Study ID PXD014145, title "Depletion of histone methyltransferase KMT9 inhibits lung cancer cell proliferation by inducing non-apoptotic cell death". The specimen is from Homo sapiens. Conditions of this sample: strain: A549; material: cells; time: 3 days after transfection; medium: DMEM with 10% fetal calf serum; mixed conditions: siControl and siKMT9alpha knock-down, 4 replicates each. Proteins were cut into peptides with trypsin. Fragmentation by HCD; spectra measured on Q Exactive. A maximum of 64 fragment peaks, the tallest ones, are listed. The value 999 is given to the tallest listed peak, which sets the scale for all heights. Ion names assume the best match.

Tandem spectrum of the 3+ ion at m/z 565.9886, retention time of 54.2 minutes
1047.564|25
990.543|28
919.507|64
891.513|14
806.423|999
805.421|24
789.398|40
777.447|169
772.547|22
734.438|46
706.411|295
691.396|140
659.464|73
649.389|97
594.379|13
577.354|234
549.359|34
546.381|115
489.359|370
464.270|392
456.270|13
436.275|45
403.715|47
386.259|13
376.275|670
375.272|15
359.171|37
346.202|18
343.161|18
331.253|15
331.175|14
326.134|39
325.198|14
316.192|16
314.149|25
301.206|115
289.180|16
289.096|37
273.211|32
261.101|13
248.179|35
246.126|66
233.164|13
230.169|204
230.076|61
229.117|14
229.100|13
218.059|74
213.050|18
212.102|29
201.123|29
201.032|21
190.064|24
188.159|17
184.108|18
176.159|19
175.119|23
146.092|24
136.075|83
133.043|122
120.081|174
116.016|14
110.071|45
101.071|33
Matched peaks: 806.423: b5; 376.275: y1; 464.270: b2; 489.359: y2; 706.411: y4; 577.354: b3; 230.169: whole tag; 777.447: y5; 691.396: b4; 133.043: C(cam) immonium; 301.206: b1; 649.389: y3; 136.075: Y immonium; 218.059: int(GC(cam)); 919.507: b6; 230.076: int(ND); 436.275: a2; 789.398: b5-NH3; 289.096: int(AGC(cam)); 549.359: a3; 273.211: a1; 201.123: int(DL-CO); 990.543: b7; 1047.564: b8; 190.064: int(GC(cam)-CO); 343.161: int(LND); 891.513: a6; 325.198: y3++; 229.117: int(DL)
Proposed sequence: (tmt)-AYLNDLAGC(cam)IK(tmt) - confident
PTMs: a TMT 6/10/11-plex tag on the N-terminus, carbamidomethylation on C9 and a TMT 6/10/11-plex tag on K11
Elemental formula: C70[13C]8H128N16[15N]2O21S
Monoisotopic mass: 1694.9431 Da
Error: +0.5 ppm
Share of listed intensity explained: 80%
Organism: Homo sapiens
Specificity: one end was not made by the enzyme
Order taken from the database: none